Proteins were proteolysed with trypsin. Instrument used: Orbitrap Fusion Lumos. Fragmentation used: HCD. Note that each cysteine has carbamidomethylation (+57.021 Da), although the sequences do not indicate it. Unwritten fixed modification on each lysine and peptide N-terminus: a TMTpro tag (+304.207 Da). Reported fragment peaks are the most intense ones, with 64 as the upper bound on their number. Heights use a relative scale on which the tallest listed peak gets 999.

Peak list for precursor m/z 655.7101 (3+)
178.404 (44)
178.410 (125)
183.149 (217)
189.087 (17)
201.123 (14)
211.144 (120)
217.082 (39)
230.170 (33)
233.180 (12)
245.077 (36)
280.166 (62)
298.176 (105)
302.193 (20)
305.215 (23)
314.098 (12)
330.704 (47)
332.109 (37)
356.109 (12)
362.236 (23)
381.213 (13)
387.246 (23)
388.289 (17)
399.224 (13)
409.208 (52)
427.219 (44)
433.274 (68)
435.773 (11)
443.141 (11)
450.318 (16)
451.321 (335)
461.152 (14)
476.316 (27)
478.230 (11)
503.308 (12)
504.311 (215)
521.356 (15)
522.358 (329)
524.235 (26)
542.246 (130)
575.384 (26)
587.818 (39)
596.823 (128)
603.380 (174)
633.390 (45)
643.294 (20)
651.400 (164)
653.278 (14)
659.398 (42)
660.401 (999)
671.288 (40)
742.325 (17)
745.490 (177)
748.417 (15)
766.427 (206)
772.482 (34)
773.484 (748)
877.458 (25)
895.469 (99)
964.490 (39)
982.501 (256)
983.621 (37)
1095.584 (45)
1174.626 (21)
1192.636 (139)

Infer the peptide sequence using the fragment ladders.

In neutral form, the 3+ precursor at m/z 655.7101 has a mass of 1964.108 Da.

y ladder, read from the C-terminal end, beginning with water plus a proton (19.018):
y1 451.321: +432.303 = K(+304.21)
y2 522.358: +71.037 = A
y3 651.400: +129.042 = E
y4 766.427: +115.027 = D
y5 895.469: +129.042 = E
y6 982.501: +87.032 = S
y7 1095.584: +113.083 = L/I
y8 1192.636: +97.052 = P
Beyond the last y ion, up to the whole peptide (MH+): 772.48 = an open gap

b series, read from the N-terminus, beginning at a proton (1.007):
b1 362.236: +361.229 = G with the terminal +304.21
b2 433.274: +71.038 = A
b3 504.311: +71.037 = A
b4 603.380: +99.069 = V
b5 660.401: +57.021 = G
b6 773.484: +113.083 = L/I
b8 983.621: +210.137 = a gap that fits L/I + P (order open)

Matched to GAAVGIPLSEDEAK, 1964.108 Da calc. The ladders do not distinguish L from I.

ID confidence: very strong
Fragment matches: 451.321 [y1 +K] | 522.358 [y2 +A] | 651.400 [y3 +E] | 766.427 [y4 +D] | 895.469 [y5 +E] | 982.501 [y6 +S] | 1095.584 [y7 +L] | 1192.636 [y8 +P] | 596.823 [y8^2] | 362.236 [b1 +G] | 433.274 [b2 +A] | 504.311 [b3 +A] | 603.380 [b4 +V] | 660.401 [b5 +G] | 773.484 [b6 +I] | 983.621 [b8 +PL] | 633.390 [y3-18] | 748.417 [y4-18] | 877.458 [y5-18] | 964.490 [y6-18] | 1174.626 [y8-18] | 587.818 [y8-18^2] | 476.316 [a3] | 575.384 [a4] | 745.490 [a6] | 183.149 [internal IP-28] | 189.087 [internal SE-28] | 201.123 [internal LS] | 211.144 [internal IP] | 217.082 [internal SE] | 245.077 [internal ED] | 280.166 [internal PLS-18] | 298.176 [internal PLS] | 314.098 [internal SED-18] | 332.109 [internal SED] | 427.219 [internal PLSE] | 461.152 [internal SEDE] | 542.246 [internal PLSED] | 671.288 [internal PLSEDE] | 305.215 [whole tag]